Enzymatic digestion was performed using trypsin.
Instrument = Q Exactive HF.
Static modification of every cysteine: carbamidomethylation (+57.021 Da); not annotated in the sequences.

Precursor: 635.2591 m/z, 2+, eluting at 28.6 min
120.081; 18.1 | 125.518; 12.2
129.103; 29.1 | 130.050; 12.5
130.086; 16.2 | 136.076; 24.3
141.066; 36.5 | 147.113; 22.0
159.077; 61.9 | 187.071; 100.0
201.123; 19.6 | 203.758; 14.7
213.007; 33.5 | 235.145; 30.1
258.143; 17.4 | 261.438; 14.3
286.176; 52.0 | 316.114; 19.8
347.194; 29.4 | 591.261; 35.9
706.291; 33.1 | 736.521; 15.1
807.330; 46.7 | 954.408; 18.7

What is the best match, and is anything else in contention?
GEEFTDEDAEK
Match confidence: very strong
Alternative assignments: -

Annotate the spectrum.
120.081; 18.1 Imm-F | 125.518; 12.2 n/a
129.103; 29.1 y1-H2O | 130.050; 12.5 n/a
130.086; 16.2 y1-NH3 | 136.076; 24.3 n/a
141.066; 36.5 n/a | 147.113; 22.0 y1
159.077; 61.9 a2 | 187.071; 100.0 b2
201.123; 19.6 n/a | 203.758; 14.7 n/a
213.007; 33.5 n/a | 235.145; 30.1 n/a
258.143; 17.4 y2-H2O | 261.438; 14.3 n/a
286.176; 52.0 n/a | 316.114; 19.8 b3
347.194; 29.4 y3 | 591.261; 35.9 y5
706.291; 33.1 y6 | 736.521; 15.1 n/a
807.330; 46.7 y7 | 954.408; 18.7 y8

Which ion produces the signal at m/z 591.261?
m/z 591.261 is due to y5, that is, the last 5 residues (EDAEK), charge 1+.

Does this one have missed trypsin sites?
It has none.